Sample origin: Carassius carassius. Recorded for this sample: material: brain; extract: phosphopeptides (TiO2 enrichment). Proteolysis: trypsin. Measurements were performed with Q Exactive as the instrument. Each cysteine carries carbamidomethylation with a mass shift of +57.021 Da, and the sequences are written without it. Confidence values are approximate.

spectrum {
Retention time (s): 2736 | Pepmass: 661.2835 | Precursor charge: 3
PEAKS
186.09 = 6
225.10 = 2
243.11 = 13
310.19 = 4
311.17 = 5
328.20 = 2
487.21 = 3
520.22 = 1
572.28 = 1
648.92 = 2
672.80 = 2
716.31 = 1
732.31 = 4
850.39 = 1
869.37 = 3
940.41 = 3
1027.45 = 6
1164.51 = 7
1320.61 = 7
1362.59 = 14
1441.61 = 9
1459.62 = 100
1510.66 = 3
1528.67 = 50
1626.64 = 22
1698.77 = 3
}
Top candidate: ANGLPS[Phospho]PTHSAHCSFYR - moderate, 80%; ANGLPSPT[Phospho]HSAHCSFYR - very weak, 15%
Positional isomers that this scan does not fully resolve.
From protein: Neuronal migration protein doublecortin (LOC113084161, A0A6P6NNW3); Location: 32-48; Measured neutral mass: 1980.829 Da
Ions assigned for the leading candidate: y4 at 572.28, y5 at 732.31, y6 at 869.37, y7 at 940.41, y8 at 1027.45, y9 at 1164.51, y11 at 1362.59, y13 at 1626.64, b2 at 186.09, b3 at 243.11, y11-H2O²⁺ at 672.80, y12-H3PO4²⁺ at 716.31, y13-H3PO4 at 1528.67, y15-H3PO4 at 1698.77, b3-H2O at 225.10